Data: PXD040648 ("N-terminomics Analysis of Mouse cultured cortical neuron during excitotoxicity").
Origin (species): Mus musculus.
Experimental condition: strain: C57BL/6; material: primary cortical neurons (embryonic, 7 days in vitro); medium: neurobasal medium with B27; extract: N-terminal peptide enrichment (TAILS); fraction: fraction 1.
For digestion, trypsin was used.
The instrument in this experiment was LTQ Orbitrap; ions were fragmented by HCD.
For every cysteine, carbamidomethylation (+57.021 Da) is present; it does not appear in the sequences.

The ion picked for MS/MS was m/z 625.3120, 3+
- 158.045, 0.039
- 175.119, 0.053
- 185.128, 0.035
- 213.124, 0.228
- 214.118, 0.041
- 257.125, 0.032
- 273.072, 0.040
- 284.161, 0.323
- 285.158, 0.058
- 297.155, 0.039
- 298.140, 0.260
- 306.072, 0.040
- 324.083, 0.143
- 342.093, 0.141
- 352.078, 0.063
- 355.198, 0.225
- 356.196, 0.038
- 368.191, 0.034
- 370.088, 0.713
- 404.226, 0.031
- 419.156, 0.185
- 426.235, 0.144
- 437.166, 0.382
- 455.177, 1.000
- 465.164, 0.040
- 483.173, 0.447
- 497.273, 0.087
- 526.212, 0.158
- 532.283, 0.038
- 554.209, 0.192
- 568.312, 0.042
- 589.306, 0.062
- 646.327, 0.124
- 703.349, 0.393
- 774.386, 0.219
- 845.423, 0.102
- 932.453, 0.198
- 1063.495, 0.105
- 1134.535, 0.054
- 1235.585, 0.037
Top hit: (+42.01)-AVAAAAAATAMSAAGGGGASAAR (99%)
Formula: C75H128N26O28S | Calculated monoisotopic mass: 1872.9112 Da | Explained intensity: 40% | Bond coverage: 18 of 22 | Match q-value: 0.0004 | Protein match: ADP-ribosylhydrolase ARH3 (Adprs, Q8CG72) | Protein positions: 2-24 | Precursor neutral mass: 1872.914 Da | Residues whose order the peaks leave open: A1-V2, G18-A19, S20-A22
Peaks accounted for: 175.119: y1 | 185.128: a2 | 213.124: b2 | 214.118: internal AAA | 257.125: internal AAGG | 284.161: b3 | 285.158: internal AAAA | 355.198: b4 | 404.226: y4 | 426.235: b5 | 497.273: b6 | 532.283: y6 | 568.312: b7 | 589.306: y7 | 646.327: y8 | 703.349: y9 | 774.386: y10 | 845.423: y11 | 932.453: y12 | 1063.495: y13 | 1134.535: y14 | 1235.585: y15